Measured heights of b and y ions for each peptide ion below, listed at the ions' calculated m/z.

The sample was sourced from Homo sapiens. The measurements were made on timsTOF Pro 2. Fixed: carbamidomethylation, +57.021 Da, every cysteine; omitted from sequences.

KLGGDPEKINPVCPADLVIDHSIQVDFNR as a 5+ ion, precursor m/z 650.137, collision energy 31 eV
<pre>
242.186, 43 <b2>
356.229, 51 <b4>
436.230, 38 <y3>
471.256, 36 <b5>
526.790, 53 <b10 2+>
551.257, 43 <y4>
558.283, 46 <y9 2+>
568.309, 31 <b6>
575.317, 51 <b11 2+>
615.797, 43 <y10 2+>
624.851, 44 <b12 2+>
650.326, 10 <y5>
672.339, 22 <y11 2+>
697.352, 43 <b7>
704.866, 100 <b13 2+>
721.873, 12 <y12 2+>
778.384, 56 <y6>
778.415, 23 <y13 2+>
835.928, 9 <y14 2+>
846.425, 50 <b16 2+>
871.447, 46 <y15 2+>
891.468, 39 <y7>
902.967, 27 <b17 2+>
978.500, 32 <y8>
999.989, 88 <y17 2+>
1052.573, 38 <b10>
1115.559, 37 <y9>
1230.586, 14 <y10>
1248.695, 32 <b12>
1343.670, 19 <y11>
1408.725, 36 <b13>
</pre>

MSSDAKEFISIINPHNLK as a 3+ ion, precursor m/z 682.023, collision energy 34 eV
<pre>
256.153, 48 <y4 2+>
306.112, 27 <b3>
361.701, 44 <y6 2+>
374.240, 91 <y3>
474.785, 72 <y8 2+>
511.299, 100 <y4>
518.301, 76 <y9 2+>
548.753, 55 <b10 2+>
608.352, 96 <y5>
620.271, 11 <b6>
648.377, 11 <y11 2+>
722.394, 86 <y6>
749.313, 42 <b7>
835.478, 61 <y7>
835.914, 39 <b15 2+>
869.978, 50 <y15 2+>
896.382, 41 <b8>
948.562, 50 <y8>
949.477, 22 <b17 2+>
957.010, 81 <y17 2+>
1009.466, 26 <b9>
1035.595, 66 <y9>
1096.498, 12 <b10>
1209.582, 24 <b11>
1436.709, 43 <b13>
</pre>

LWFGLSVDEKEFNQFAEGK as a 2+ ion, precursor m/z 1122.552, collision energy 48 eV
<pre>
333.177, 48 <y3>
404.214, 34 <y4>
504.261, 100 <b4>
551.282, 79 <y5>
704.377, 21 <b6>
940.452, 61 <y8>
1047.515, 58 <b9>
1069.495, 21 <y9>
1197.590, 19 <y10>
1304.652, 44 <b11>
1326.632, 53 <y11>
1441.659, 77 <y12>
1451.721, 79 <b12>
</pre>

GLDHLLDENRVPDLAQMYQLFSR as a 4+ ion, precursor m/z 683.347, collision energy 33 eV
<pre>
409.219, 100 <y3>
522.303, 97 <y4>
536.283, 54 <b5>
582.294, 88 <b10 2+>
631.828, 43 <b11 2+>
649.367, 21 <b6>
650.362, 95 <y5>
737.868, 54 <b13 2+>
764.394, 12 <b7>
794.410, 76 <b14 2+>
813.425, 86 <y6>
829.928, 67 <b15 2+>
862.451, 21 <y14 2+>
893.436, 23 <b8>
893.958, 60 <b16 2+>
944.466, 62 <y7>
959.478, 22 <b17 2+>
1041.010, 26 <b18 2+>
1072.524, 52 <y8>
</pre>